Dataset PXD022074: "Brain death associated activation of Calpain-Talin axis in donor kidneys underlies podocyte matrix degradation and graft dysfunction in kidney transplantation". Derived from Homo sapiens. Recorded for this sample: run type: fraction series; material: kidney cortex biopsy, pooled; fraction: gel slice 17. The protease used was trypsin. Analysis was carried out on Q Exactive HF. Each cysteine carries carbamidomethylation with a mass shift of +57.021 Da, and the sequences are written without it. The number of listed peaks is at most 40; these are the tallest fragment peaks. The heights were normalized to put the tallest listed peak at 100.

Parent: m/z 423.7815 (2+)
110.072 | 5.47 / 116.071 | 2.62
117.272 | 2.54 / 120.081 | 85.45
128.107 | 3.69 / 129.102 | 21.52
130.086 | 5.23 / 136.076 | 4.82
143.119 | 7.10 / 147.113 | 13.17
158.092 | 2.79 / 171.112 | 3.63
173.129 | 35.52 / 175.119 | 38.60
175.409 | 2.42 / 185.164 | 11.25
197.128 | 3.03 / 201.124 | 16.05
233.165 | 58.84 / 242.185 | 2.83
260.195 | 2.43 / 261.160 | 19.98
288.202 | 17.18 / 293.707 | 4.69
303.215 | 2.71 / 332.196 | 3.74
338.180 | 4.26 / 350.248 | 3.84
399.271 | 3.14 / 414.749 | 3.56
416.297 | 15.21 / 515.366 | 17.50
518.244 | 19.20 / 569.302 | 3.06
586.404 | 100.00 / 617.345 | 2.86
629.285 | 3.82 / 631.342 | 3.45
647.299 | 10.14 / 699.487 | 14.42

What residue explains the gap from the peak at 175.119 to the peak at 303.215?
The gap is 128.096, which matches lysine (K), residue mass 128.095.

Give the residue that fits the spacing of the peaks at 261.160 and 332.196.
Between the peaks lies a gap of 71.036, matching alanine (A), for which the residue mass is 71.037.

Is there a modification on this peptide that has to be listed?
Modifications to report: none.

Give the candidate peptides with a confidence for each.
- FLAVLKR | 0.99

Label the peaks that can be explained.
Imm-F at 120.081; int AV-CO at 143.119; y1-NH3 at 158.092; int AV at 171.112; y1 at 175.119; a2 at 233.165; int LK at 242.185; b2 at 261.160; y5(2+) at 293.707; y2 at 303.215; b3 at 332.196; y6(2+) at 350.248; y3-NH3 at 399.271; y3 at 416.297; y4 at 515.366; y5 at 586.404; y6 at 699.487